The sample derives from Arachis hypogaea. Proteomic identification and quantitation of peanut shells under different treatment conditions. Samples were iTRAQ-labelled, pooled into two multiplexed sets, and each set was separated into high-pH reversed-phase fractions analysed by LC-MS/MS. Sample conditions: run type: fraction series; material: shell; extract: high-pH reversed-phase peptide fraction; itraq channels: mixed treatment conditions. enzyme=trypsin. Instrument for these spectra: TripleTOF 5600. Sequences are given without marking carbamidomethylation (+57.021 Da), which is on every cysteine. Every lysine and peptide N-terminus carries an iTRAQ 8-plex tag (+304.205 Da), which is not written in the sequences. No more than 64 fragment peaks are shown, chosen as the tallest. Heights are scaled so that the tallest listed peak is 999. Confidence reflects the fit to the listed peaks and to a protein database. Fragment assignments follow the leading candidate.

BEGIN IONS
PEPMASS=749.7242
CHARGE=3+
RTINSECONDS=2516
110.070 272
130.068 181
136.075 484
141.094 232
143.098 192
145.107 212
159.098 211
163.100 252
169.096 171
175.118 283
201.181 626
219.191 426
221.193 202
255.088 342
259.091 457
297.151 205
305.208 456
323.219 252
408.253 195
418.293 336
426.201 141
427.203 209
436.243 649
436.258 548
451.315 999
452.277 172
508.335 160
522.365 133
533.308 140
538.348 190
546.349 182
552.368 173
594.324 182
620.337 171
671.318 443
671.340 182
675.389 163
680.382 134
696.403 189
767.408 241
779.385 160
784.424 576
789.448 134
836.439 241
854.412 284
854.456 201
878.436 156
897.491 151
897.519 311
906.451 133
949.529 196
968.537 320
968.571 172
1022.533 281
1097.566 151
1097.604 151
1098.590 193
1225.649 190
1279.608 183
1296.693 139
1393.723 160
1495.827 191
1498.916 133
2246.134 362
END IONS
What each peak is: 110.070 (imm H) | 175.118 (y1) | 408.253 (a1) | 426.201 (int(PAQE)) | 427.203 (y3) | 436.258 (b1) | 533.308 (b2) | 620.337 (b3) | 671.340 (y5) | 767.408 (b4) | 784.424 (y6) | 836.439 (b5-H2O) | 897.491 (y7) | 906.451 (y16++) | 968.537 (y8) | 1022.533 (b7) | 1097.566 (y9) | 1225.649 (y10) | 1279.608 (b9) | 1296.693 (y11) | 1393.723 (y12)
Rank 1: MPSFSPAQEALLMIHDR
Confidence: 99%
Modified residues: only the fixed ones
Molecular formula: C92[13C]7H159N26[15N]O28S2
Calculated mass: 2246.1494 Da
Matched intensity: 30%
Backbone bonds with an ion: 14 of 16
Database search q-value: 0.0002
Residues whose order the peaks leave open: M13-I14, H15-D16